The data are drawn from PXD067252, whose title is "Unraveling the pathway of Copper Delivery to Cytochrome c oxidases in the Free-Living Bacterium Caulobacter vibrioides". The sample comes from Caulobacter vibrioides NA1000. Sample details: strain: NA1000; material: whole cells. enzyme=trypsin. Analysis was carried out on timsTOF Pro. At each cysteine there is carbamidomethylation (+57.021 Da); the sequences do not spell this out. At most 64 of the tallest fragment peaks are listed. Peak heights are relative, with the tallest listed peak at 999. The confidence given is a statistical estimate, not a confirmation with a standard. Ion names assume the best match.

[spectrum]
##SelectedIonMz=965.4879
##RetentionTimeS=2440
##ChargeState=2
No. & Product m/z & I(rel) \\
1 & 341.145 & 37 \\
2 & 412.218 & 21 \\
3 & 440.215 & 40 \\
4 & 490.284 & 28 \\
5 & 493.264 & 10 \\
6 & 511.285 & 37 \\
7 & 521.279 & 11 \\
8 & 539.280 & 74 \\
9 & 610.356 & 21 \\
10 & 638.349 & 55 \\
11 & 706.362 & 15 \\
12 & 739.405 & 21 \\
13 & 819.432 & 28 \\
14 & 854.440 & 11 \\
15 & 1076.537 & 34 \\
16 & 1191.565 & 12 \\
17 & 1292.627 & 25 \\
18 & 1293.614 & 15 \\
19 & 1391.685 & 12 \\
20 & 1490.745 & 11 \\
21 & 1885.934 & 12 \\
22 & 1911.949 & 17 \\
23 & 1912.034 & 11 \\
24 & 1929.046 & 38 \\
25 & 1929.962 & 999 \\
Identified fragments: 1929.962 prec | 539.280 b5 | 638.349 b6 | 440.215 b4 | 341.145 b3 | 511.285 a5 | 1076.537 y9 | 490.284 y4 | 819.432 y7 | 1292.627 y11 | 739.405 b7 | 610.356 a6 | 412.218 a4 | 706.362 y6 | 1191.565 y10 | 1391.685 y12 | 521.279 b5-H2O | 854.440 b8 | 1490.745 y13
Matches:
#1 KN(-nh3)DVVVTDQELTDAIMR | low